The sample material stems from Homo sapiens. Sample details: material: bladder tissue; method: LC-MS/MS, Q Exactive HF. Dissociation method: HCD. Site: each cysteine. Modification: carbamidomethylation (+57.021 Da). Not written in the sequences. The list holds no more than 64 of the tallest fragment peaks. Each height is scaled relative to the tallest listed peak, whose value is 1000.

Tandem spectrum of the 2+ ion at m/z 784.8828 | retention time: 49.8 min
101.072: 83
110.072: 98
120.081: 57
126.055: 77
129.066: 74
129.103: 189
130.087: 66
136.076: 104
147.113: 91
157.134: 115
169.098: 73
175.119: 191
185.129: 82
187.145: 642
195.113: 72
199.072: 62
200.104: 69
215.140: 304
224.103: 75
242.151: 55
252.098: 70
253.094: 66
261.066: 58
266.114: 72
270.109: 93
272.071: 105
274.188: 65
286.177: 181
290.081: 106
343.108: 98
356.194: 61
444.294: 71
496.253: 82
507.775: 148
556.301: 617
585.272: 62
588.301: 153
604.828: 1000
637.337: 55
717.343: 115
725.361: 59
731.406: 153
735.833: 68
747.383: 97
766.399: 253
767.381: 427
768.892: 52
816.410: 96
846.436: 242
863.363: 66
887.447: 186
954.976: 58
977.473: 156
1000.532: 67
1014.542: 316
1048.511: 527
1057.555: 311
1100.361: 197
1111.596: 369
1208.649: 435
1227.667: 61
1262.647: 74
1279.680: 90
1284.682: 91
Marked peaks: y1 at 175.119 | y2 at 274.188 | y6 at 747.383 | y9 at 1014.542 | y9 2+ at 507.775 | y10 at 1111.596 | y10 2+ at 556.301 | y11 at 1208.649 | y11 2+ at 604.828 | y12 at 1279.680 | b2 at 290.081 | b2-H2O at 272.071 | b3-H2O at 343.108
Possible identities: {"Q(+0.98)CAPPPAVCAELVR": 0.99}
Molecular formula: C66H109N19O21S2
Mass error: +1.5 ppm
Share of listed intensity explained: 35%
Protein match: Insulin-like growth factor-binding protein 3 (IGFBP3, P17936)
Residues: 50-63
Taxon: Homo sapiens
Neutral mass: 1567.751 Da
Order taken from the database: Q1-C2, P6-V8, C9-L12